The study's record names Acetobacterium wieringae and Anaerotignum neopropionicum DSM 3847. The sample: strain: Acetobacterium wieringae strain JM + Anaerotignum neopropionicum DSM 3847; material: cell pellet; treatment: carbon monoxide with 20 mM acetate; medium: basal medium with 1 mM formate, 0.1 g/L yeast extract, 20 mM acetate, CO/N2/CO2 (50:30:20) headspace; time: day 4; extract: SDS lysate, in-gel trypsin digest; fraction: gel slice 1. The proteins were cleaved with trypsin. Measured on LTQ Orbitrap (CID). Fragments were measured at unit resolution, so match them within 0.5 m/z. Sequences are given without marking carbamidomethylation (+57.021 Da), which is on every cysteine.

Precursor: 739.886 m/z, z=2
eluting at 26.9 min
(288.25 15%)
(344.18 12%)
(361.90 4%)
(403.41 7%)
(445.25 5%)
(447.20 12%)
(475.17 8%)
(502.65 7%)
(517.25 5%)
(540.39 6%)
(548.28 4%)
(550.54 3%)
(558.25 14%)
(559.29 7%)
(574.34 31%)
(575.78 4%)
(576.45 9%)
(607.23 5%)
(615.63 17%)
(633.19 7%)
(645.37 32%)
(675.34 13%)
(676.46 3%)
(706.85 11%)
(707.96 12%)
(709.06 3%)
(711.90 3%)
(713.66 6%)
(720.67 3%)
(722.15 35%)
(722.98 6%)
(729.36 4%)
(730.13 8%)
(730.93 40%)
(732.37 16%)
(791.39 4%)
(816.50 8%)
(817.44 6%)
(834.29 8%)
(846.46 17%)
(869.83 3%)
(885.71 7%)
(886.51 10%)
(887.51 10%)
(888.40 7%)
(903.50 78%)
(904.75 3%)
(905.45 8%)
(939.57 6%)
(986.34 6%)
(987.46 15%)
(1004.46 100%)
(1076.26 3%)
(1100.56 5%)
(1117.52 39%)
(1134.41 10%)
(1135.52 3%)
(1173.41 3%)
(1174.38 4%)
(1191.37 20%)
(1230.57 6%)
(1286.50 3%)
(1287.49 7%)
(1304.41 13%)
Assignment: FTIITGNSAGNDIR [0.99]
Modifications: none | Calculated monoisotopic mass: 1477.7525 Da | Share of listed intensity explained: 61% | Source protein: Valine--tRNA ligase (valS, A0ABY6HJ59) | Position in protein: 551-564 | Measured neutral mass: 1477.757 Da
Fragment ions:
(288.25 15%) [y2]
(344.18 12%) [b3-18]
(361.90 4%) [?]
(403.41 7%) [?]
(445.25 5%) [?]
(447.20 12%) [a4]
(475.17 8%) [b4]
(502.65 7%) [?]
(517.25 5%) [y4]
(540.39 6%) [?]
(548.28 4%) [a5]
(550.54 3%) [?]
(558.25 14%) [b5-18]
(559.29 7%) [?]
(574.34 31%) [y5]
(575.78 4%) [?]
(576.45 9%) [b5]
(607.23 5%) [?]
(615.63 17%) [?]
(633.19 7%) [?]
(645.37 32%) [y6]
(675.34 13%) [?]
(676.46 3%) [?]
(706.85 11%) [?]
(707.96 12%) [?]
(709.06 3%) [?]
(711.90 3%) [?]
(713.66 6%) [?]
(720.67 3%) [?]
(722.15 35%) [?]
(722.98 6%) [?]
(729.36 4%) [b7-18]
(730.13 8%) [?]
(730.93 40%) [parent-18^2]
(732.37 16%) [y7]
(791.39 4%) [?]
(816.50 8%) [b8-18]
(817.44 6%) [?]
(834.29 8%) [?]
(846.46 17%) [y8]
(869.83 3%) [?]
(885.71 7%) [?]
(886.51 10%) [y9-17]
(887.51 10%) [?]
(888.40 7%) [?]
(903.50 78%) [y9]
(904.75 3%) [?]
(905.45 8%) [b9]
(939.57 6%) [?]
(986.34 6%) [?]
(987.46 15%) [y10-17]
(1004.46 100%) [y10]
(1076.26 3%) [?]
(1100.56 5%) [y11-17]
(1117.52 39%) [y11]
(1134.41 10%) [?]
(1135.52 3%) [?]
(1173.41 3%) [?]
(1174.38 4%) [?]
(1191.37 20%) [?]
(1230.57 6%) [?]
(1286.50 3%) [?]
(1287.49 7%) [?]
(1304.41 13%) [?]